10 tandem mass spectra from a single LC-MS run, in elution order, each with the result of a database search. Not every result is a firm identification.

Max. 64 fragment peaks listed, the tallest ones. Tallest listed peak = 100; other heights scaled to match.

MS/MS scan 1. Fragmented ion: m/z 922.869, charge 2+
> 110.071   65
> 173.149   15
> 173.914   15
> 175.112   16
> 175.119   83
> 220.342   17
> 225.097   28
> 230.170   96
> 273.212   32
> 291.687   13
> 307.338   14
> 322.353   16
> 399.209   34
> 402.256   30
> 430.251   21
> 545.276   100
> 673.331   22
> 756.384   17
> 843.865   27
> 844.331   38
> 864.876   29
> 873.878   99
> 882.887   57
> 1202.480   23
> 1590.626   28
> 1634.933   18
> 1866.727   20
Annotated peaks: 110.071 = immonium H; 175.119 = y1; 225.097 = internal SH; 230.170 = cleaved tag; 273.212 = a1; 399.209 = y3; 402.256 = a2; 430.251 = b2; 545.276 = b3; 673.331 = b4; 844.331 = y7-H3PO4; 873.878 = precursor-H3PO4(2+); 1202.480 = y10-H3PO4
First choice: [TMT6plex]-AEDQTESS[Phospho]C[Carbamidomethyl]ESHR
Reliability: about even
Alternative assignments: [TMT6plex]-AEDQTES[Phospho]SC[Carbamidomethyl]ESHR - about even; [TMT6plex]-AEDQT[Phospho]ESSC[Carbamidomethyl]ESHR - less likely
The fragments leave the site open.
Source protein: Multiple myeloma tumor-associated protein 2 (MMTAG2, Q9BU76)

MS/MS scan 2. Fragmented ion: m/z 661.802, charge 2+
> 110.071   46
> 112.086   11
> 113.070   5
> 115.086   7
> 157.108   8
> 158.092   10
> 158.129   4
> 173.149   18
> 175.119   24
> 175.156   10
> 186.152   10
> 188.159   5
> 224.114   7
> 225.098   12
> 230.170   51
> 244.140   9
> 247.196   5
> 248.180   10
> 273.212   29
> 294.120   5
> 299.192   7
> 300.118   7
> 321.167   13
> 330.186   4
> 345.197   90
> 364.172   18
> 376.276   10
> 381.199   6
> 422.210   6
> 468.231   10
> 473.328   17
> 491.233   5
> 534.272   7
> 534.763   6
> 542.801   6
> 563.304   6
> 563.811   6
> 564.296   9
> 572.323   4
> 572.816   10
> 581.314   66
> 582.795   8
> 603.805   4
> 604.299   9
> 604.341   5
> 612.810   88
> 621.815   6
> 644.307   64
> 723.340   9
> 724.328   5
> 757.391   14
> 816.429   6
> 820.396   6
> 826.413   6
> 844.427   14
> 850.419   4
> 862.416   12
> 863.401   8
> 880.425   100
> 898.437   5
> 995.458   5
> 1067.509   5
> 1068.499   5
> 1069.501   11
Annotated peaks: 110.071 = immonium H; 112.086 = immonium R-NH3; 157.108 = y1-H2O; 158.092 = y1-NH3; 175.119 = y1; 225.098 = internal SH; 230.170 = cleaved tag; 244.140 = y2-H3PO4; 300.118 = internal PSD; 345.197 = b1; 381.199 = y3-H3PO4; 468.231 = y4-H3PO4; 581.314 = y5-H3PO4; 612.810 = precursor-H3PO4(2+); 644.307 = b4; 757.391 = b5; 816.429 = a6; 826.413 = b6-H2O; 844.427 = b6; 880.425 = y8-H3PO4
First choice: [TMT6plex]-DPSDLSHS[Phospho]R
Reliability: almost certain
Alternative assignments: none found
Modifications: a TMT 6/10/11-plex tag on the N-terminus and phosphorylation on S8; Intensity explained: 65%; Source protein: Endonuclease/exonuclease/phosphatase family domain-containing protein 1 (EEPD1, Q7L9B9)

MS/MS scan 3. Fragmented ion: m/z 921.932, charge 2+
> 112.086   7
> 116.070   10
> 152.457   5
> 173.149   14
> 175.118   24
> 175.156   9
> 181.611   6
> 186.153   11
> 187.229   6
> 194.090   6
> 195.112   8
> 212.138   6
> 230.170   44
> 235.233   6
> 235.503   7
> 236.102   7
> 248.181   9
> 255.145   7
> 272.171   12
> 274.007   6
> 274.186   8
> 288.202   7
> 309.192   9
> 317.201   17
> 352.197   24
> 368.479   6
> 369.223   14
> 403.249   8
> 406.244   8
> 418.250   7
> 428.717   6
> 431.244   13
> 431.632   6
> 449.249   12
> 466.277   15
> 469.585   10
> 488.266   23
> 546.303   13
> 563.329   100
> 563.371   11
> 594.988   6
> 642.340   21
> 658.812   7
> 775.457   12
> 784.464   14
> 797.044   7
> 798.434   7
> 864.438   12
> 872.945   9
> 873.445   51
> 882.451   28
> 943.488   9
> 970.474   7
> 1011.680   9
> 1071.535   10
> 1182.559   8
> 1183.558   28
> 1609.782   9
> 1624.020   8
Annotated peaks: 112.086 = immonium R-NH3; 175.118 = y1; 195.112 = internal PP; 230.170 = cleaved tag; 255.145 = y2-NH3; 272.171 = y2; 317.201 = b1; 352.197 = y3-NH3; 369.223 = y3; 403.249 = a3; 431.244 = b3; 449.249 = y4-NH3; 466.277 = y4; 488.266 = b4; 546.303 = y5-NH3; 563.329 = y5; 642.340 = b6; 872.945 = precursor-H3PO4(2+); 970.474 = b10; 1182.559 = b12-H3PO4
First choice: [TMT6plex]-SGGGPGPSGSET[Phospho]PPPPR
Reliability: highly likely
Alternative assignments: none found
Modifications: a TMT 6/10/11-plex tag on the N-terminus and phosphorylation on T12; Intensity explained: 49%; Source protein: Inositol-trisphosphate 3-kinase B (ITPKB, P27987)

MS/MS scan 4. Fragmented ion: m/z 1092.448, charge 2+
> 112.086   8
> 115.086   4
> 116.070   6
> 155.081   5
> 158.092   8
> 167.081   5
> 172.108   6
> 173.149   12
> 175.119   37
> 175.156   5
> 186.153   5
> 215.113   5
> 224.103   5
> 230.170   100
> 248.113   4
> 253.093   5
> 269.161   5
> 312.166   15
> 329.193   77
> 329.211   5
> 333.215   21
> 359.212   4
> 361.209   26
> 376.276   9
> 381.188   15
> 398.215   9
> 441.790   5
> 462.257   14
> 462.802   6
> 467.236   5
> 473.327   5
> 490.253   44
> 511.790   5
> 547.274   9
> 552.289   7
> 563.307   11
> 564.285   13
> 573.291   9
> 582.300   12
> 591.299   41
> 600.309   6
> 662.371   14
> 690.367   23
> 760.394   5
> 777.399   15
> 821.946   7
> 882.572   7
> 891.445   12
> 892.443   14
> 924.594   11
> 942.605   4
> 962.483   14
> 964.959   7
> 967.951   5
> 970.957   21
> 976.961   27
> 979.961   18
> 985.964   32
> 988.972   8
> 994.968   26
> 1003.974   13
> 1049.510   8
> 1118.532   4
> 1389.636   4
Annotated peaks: 112.086 = immonium R-NH3; 155.081 = internal PG; 158.092 = y1-NH3; 175.119 = y1; 215.113 = y2-NH3; 230.170 = cleaved tag; 312.166 = y3-NH3; 329.193 = y3; 333.215 = a1; 361.209 = b1; 398.215 = y4-H3PO4; 462.257 = a2; 490.253 = b2; 563.307 = a3; 573.291 = b3-H2O; 582.300 = y6-H3PO4; 591.299 = b3; 662.371 = a4; 690.367 = b4; 777.399 = b5; 891.445 = b6; 892.443 = b6 M+1; 962.483 = b7; 1049.510 = b8; 1118.532 = b9-H3PO4
First choice: [TMT6plex]-METVSNASS[Phospho]SSNPSS[Phospho]PGR
Reliability: less likely
Alternative assignments: [TMT6plex]-METVSNASSSS[Phospho]NPSS[Phospho]PGR - less likely; [TMT6plex]-METVSNASSS[Phospho]SNPSS[Phospho]PGR - less likely; [TMT6plex]-METVSNASS[Phospho]SS[Phospho]NPSSPGR - less likely
The fragments leave the site open.
Source protein: Sister chromatid cohesion protein PDS5 homolog B (PDS5B, Q9NTI5)

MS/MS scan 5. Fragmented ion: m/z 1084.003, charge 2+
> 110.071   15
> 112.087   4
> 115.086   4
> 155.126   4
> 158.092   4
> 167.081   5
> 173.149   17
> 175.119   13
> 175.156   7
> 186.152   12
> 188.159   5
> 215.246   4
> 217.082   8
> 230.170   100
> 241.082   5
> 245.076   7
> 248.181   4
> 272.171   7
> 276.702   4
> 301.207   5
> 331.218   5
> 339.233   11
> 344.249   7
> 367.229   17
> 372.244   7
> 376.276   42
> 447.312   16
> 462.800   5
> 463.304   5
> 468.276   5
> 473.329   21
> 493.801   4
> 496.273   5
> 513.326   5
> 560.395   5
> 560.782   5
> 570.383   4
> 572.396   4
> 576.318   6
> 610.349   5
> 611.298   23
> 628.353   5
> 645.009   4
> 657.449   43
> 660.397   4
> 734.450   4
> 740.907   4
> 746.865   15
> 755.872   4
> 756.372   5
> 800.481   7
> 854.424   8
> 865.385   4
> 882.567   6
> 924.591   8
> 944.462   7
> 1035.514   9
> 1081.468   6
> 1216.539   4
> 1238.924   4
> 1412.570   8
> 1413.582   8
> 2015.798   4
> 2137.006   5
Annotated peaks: 110.071 = immonium H; 230.170 = cleaved tag; 339.233 = a1; 367.229 = b1; 376.276 = y1; 447.312 = y2; 468.276 = a2; 496.273 = b2; 560.395 = y3; 611.298 = b3; 657.449 = y4; 1081.468 = b8-H3PO4; 1412.570 = b11-H3PO4; 1413.582 = b11-H3PO4 M+1
First choice: [TMT6plex]-HEDGTQS[Phospho]DSEDPLAK[TMT6plex]
Reliability: about even
Alternative assignments: [TMT6plex]-HEDGT[Phospho]QSDSEDPLAK[TMT6plex] - less likely; [TMT6plex]-HEDGTQSDS[Phospho]EDPLAK[TMT6plex] - less likely
The fragments leave the site open.
Source protein: Centrosomal protein of 170 kDa protein B (CEP170B, Q9Y4F5)

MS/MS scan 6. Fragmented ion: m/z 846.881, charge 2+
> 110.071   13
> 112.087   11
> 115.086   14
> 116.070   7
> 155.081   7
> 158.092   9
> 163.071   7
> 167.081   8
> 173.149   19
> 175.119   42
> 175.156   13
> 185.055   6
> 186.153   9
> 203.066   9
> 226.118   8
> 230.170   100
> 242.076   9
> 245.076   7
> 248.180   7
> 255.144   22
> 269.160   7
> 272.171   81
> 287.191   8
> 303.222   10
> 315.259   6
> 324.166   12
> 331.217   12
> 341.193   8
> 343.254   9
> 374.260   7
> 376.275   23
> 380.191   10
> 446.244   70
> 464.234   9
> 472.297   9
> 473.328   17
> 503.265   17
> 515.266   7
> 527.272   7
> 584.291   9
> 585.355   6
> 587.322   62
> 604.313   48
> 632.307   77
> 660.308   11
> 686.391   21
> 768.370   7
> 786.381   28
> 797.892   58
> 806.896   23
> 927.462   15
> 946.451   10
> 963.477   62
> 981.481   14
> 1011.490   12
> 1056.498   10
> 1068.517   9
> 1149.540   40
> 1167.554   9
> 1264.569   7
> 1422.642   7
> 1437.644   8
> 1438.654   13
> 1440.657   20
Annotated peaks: 112.087 = immonium R-NH3; 155.081 = internal PG; 158.092 = y1-NH3; 175.119 = y1; 226.118 = internal PQ; 230.170 = cleaved tag; 255.144 = y2-NH3; 272.171 = y2; 303.222 = a1; 331.217 = b1; 341.193 = y3-H3PO4; 380.191 = internal PGPQ; 446.244 = b2; 503.265 = b3; 527.272 = y4-H3PO4; 584.291 = y5-H3PO4; 604.313 = a4; 632.307 = b4; 768.370 = b6-H2O; 786.381 = b6; 797.892 = precursor-H3PO4(2+); 963.477 = y9-H3PO4; 1011.490 = b8; 1068.517 = b9; 1149.540 = y11-H3PO4; 1264.569 = y12-H3PO4
First choice: [TMT6plex]-TDGEPGPQGWS[Phospho]PR
Reliability: almost certain
Alternative assignments: none found
Modifications: a TMT 6/10/11-plex tag on the N-terminus and phosphorylation on S11; Intensity explained: 62%; Source protein: dCTP pyrophosphatase 1 (DCTPP1, Q9H773)

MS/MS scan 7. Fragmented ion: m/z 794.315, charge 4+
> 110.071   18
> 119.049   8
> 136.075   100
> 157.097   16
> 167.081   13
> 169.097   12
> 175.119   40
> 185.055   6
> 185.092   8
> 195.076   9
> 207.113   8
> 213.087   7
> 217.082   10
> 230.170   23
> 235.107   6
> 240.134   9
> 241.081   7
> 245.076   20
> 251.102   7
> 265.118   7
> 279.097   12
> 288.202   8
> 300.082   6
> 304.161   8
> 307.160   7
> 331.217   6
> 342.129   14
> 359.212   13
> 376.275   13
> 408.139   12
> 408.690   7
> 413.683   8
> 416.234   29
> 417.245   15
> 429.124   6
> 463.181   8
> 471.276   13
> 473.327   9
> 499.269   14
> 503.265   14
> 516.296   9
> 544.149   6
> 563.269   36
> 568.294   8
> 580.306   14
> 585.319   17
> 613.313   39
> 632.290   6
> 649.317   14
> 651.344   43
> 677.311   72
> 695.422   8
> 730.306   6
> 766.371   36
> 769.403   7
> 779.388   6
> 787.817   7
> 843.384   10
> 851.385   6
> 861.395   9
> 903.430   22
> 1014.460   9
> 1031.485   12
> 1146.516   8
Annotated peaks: 110.071 = immonium H; 136.075 = immonium Y; 157.097 = internal PS-CO; 167.081 = internal PS-H2O; 175.119 = y1; 185.092 = internal PS; 207.113 = internal YA-CO; 217.082 = internal DE-CO; 230.170 = cleaved tag; 235.107 = internal YA; 245.076 = internal DE; 251.102 = internal SY; 279.097 = internal YD; 304.161 = y2; 331.217 = a1; 359.212 = b1; 408.139 = internal YDE; 416.234 = b2; 417.245 = y3; 463.181 = internal PSYD; 499.269 = b3-CH4SO; 563.269 = b3; 580.306 = y4; 613.313 = b4-CH4SO; 649.317 = a4; 651.344 = y5; 677.311 = b4; 730.306 = y12-H3PO4(2+); 766.371 = y6; 787.817 = y13-H3PO4(2+); 843.384 = b6-H2O; 861.395 = b6; 903.430 = y7; 1014.460 = y8-NH3; 1031.485 = y8; 1146.516 = y9
First choice: [TMT6plex]-EGM[Oxidation]NPSYDEYADS[Phospho]DEDQHDAYLER
Reliability: almost certain
Alternative assignments: none found
Modifications: a TMT 6/10/11-plex tag on the N-terminus, oxidation on M3 and phosphorylation on S13; Intensity explained: 75%; Source protein: FACT complex subunit SSRP1 (SSRP1, Q08945)

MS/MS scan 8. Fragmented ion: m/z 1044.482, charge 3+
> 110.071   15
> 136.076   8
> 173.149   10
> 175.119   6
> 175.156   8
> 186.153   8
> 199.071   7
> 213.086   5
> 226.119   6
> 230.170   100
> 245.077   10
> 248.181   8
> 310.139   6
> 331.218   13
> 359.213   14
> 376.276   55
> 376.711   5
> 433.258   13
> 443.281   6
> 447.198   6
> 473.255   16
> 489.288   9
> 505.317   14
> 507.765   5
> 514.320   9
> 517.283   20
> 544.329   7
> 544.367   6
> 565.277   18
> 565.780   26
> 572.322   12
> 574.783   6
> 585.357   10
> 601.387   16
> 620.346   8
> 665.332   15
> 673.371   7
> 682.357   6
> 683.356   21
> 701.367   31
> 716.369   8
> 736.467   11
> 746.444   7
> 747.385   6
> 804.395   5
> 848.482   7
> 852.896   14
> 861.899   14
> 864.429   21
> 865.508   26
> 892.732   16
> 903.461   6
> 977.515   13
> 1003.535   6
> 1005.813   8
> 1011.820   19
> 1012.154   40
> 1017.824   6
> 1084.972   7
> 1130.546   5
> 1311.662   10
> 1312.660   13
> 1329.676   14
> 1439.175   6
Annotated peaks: 136.076 = immonium Y; 230.170 = cleaved tag; 245.077 = internal DE; 331.218 = a1; 359.213 = b1; 376.276 = y1; 433.258 = y5(2+); 473.255 = b2; 544.329 = a3; 572.322 = b3; 665.332 = y9(2+); 673.371 = a4; 683.356 = b4-H2O; 701.367 = b4; 736.467 = y4; 848.482 = y5-NH3; 852.896 = b12-H3PO4(2+); 864.429 = b5; 865.508 = y5; 977.515 = b6; 1011.820 = precursor-H3PO4(3+); 1012.154 = precursor-H3PO4(3+) M+1; 1084.972 = b16-H3PO4(2+); 1311.662 = y9-H2O; 1312.660 = y9-H2O M+1
First choice: [TMT6plex]-ENVEYIEREES[Phospho]DGEYDEFGRK[TMT6plex]
Reliability: almost certain
Alternative assignments: none found
Modifications: a TMT 6/10/11-plex tag on the N-terminus, phosphorylation on S11 and a TMT 6/10/11-plex tag on K21; Intensity explained: 58%; Source protein: Zinc finger Ran-binding domain-containing protein 2 (ZRANB2, O95218)

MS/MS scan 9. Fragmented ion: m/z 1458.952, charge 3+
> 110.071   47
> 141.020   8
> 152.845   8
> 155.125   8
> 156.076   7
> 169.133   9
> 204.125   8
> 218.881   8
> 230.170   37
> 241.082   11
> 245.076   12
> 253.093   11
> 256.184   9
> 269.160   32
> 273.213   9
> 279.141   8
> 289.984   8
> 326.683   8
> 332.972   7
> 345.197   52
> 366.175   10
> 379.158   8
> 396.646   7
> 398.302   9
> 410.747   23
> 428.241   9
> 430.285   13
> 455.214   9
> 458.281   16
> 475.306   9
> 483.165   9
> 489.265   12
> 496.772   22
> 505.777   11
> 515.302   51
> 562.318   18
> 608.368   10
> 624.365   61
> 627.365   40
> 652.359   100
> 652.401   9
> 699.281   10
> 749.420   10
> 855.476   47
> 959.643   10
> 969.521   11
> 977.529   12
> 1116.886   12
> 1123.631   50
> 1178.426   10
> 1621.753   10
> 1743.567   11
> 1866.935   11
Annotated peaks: 110.071 = immonium H; 230.170 = cleaved tag; 245.076 = internal ED; 253.093 = internal DH; 269.160 = y2; 326.683 = b4(2+); 345.197 = b1; 366.175 = y3-H2O; 430.285 = a2; 455.214 = internal PVEE; 458.281 = b2; 489.265 = b7(2+); 515.302 = b3; 562.318 = y8(2+); 624.365 = a4; 627.365 = internal DPGK[TMT6plex]; 652.359 = b4; 699.281 = internal PVEEED; 749.420 = b5; 855.476 = internal PGK[TMT6plex]DLD; 977.529 = b7; 1123.631 = y8
First choice: [TMT6plex]-DLGHPVEEEDELES[Phospho]GDQEDEDDESEDPGK[TMT6plex]DLDHI
Reliability: less likely
Alternative assignments: [TMT6plex]-DLGHPVEEEDELESGDQEDEDDES[Phospho]EDPGK[TMT6plex]DLDHI - less likely
The fragments leave the site open.

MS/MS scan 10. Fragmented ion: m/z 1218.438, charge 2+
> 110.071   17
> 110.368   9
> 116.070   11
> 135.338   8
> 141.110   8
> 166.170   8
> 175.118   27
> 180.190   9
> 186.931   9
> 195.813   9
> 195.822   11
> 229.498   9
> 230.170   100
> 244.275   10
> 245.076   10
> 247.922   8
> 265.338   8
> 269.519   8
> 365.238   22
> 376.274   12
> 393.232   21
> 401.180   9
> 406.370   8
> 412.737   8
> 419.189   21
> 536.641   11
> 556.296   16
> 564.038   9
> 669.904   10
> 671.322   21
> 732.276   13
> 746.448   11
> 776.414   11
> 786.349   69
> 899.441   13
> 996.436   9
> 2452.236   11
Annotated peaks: 175.118 = y1; 230.170 = cleaved tag; 365.238 = a1; 393.232 = b1; 401.180 = y3-H2O; 419.189 = y3; 556.296 = b2; 671.322 = b3; 732.276 = y6-H3PO4; 786.349 = b4
First choice: [TMT6plex]-YYDDIYFDS[Phospho]DS[Phospho]EDEDR
Reliability: about even
Alternative assignments: [TMT6plex]-YYDDIY[Phospho]FDSDS[Phospho]EDEDR - about even
The fragments leave the site open.
Source protein: E2F-associated phosphoprotein (EAPP, Q56P03)

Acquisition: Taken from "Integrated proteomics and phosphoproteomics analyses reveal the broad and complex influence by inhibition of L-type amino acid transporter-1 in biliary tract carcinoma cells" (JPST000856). The biological material was derived from Homo sapiens. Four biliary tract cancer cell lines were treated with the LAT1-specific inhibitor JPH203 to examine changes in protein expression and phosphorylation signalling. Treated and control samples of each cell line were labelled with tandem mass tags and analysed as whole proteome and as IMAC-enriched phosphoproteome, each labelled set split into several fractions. Sample details: strain: KKU-055; material: biliary tract cancer cells; extract: IMAC phosphopeptide enrichment. The digest was prepared with trypsin. For these measurements the instrument was Q Exactive.